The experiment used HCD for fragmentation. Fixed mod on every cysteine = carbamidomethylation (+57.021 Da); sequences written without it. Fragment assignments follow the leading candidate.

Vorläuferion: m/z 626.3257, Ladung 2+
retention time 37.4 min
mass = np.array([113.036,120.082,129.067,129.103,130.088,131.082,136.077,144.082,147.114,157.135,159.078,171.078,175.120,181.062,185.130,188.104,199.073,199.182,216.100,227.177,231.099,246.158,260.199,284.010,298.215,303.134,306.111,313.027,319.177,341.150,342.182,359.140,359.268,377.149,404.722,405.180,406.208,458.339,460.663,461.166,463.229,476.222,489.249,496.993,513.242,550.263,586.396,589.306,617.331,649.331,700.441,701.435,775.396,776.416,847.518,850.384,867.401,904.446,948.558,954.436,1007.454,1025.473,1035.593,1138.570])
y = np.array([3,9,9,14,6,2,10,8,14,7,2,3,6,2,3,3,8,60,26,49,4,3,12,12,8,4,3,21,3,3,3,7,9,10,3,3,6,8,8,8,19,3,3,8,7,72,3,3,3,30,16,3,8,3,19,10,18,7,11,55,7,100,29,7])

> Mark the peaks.
120.082 = F immonium, 129.067 = int(GA), 131.082 = int(AS-CO), 157.135 = int(LA-CO), 159.078 = int(AS), 175.120 = y(1)+, 185.130 = int(LA), 199.182 = a(2)+, 227.177 = b(2)+, 246.158 = y(2)+, 298.215 = b(3)+, 513.242 = y(10)++, 617.331 = prec-H2O++, 850.384 = y(8)-NH3+, 867.401 = y(8)+, 954.436 = y(9)+, 1007.454 = y(10)-H2O+, 1025.473 = y(10)+, 1138.570 = y(11)+

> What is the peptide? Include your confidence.
LLASAFVSCGAR
Confidence in the match: 0.90

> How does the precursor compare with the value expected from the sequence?
Calc. m/z 626.3293, error -5.8 ppm.

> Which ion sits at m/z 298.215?
m/z 298.215 is assigned as b(3)+, that is, the first 3 residues (LLA), charge 1+.

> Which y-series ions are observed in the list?
y1, y2, y8, y9, y10 and y11.